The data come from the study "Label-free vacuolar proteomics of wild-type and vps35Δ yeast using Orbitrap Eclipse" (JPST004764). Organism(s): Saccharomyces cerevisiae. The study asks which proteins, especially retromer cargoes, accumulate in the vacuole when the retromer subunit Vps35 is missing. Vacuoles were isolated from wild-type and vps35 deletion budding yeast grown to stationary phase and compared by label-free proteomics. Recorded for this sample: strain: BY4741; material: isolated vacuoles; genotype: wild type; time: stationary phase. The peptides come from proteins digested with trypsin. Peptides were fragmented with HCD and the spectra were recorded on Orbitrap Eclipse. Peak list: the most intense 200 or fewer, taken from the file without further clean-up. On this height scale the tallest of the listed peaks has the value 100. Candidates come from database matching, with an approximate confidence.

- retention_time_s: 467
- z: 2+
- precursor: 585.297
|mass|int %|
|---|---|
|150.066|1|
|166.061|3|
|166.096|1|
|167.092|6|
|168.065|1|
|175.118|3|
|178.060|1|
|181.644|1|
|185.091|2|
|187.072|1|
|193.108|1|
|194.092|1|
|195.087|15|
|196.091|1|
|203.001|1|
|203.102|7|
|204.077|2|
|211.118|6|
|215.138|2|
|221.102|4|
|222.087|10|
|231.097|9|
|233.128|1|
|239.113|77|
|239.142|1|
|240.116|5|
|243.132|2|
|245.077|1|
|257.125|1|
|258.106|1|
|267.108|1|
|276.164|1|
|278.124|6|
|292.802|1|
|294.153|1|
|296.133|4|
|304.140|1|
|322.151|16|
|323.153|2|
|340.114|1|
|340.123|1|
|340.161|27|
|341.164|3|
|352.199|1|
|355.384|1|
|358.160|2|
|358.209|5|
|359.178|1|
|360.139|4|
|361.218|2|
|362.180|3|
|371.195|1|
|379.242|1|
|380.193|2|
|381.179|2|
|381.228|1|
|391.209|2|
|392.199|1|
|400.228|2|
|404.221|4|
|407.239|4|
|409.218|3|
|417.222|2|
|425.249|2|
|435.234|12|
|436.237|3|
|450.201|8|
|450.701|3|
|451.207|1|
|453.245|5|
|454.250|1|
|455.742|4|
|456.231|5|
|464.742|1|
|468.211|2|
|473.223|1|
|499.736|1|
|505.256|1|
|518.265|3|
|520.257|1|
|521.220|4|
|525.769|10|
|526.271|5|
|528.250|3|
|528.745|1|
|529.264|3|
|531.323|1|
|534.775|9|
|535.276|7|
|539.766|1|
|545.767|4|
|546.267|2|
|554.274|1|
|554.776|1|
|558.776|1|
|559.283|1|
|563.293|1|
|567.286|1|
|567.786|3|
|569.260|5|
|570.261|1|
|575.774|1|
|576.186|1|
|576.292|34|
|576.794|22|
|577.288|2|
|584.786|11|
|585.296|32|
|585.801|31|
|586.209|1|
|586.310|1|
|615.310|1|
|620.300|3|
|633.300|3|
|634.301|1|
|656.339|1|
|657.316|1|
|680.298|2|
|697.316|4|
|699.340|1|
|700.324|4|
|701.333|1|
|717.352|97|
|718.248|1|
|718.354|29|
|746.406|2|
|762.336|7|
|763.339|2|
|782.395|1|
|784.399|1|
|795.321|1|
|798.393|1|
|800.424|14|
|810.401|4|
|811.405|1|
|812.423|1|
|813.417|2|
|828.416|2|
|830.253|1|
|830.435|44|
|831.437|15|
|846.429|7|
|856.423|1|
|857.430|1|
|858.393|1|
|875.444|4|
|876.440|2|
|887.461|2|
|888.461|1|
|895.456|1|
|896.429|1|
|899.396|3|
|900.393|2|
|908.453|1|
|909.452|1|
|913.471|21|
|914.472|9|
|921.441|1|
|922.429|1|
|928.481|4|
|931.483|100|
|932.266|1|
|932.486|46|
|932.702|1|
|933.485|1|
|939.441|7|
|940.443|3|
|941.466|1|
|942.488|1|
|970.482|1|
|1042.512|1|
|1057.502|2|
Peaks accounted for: 175.118 (y1+ +R); 276.164 (y2+ +T); 404.221 (y3+ +Q); 620.300 (y5+ +SE); 717.352 (y6+ +P); 359.178 (y6++); 830.435 (y7+ +L); 931.483 (y8+ +T); 534.775 (y9++ +H); 239.113 (b2+ +TH); 340.161 (b3+ +T); 453.245 (b4+ +L); 699.340 (y6-H2O+); 700.324 (y6-NH3+); 812.423 (y7-H2O+); 913.471 (y8-H2O+); 525.769 (y9-H2O++); 221.102 (b2-H2O+); 322.151 (b3-H2O+); 435.234 (b4-H2O+); 211.118 (a2+); 425.249 (a4+); 576.292 (p-H2O++); 585.296 (p++); 185.091 (int. PS); 215.138 (int. TL); 258.106 (int. EQ); 352.199 (int. HTL); 240.116 (b2+ isotope); 323.153 (b3-H2O+ isotope); 341.164 (b3+ isotope); 436.237 (b4-H2O+ isotope); 454.250 (b4+ isotope); 526.271 (y9-H2O++ isotope); 535.276 (y9++ isotope); 576.794 (p-H2O++ isotope); 585.801 (p++ isotope); 701.333 (y6-NH3+ isotope); 718.354 (y6+ isotope); 831.437 (y7+ isotope); 914.472 (y8-H2O+ isotope); 932.486 (y8+ isotope); 933.485 (y8+ 2nd isotope)
Plausible peptides: {"THTLPSEQTR": "99%"}
Chemical formula: C48H80N16O18 | Calculated mass: 1168.5836 Da | Bonds covered: 8 of 9 | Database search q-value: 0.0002 | Protein match: Repressible alkaline phosphatase (PHO8, P11491) | Protein positions: 3-12 | Observed mass: 1168.579 Da | Termini: one end was not made by the enzyme | Order not fixed by the main ion series: S6-E7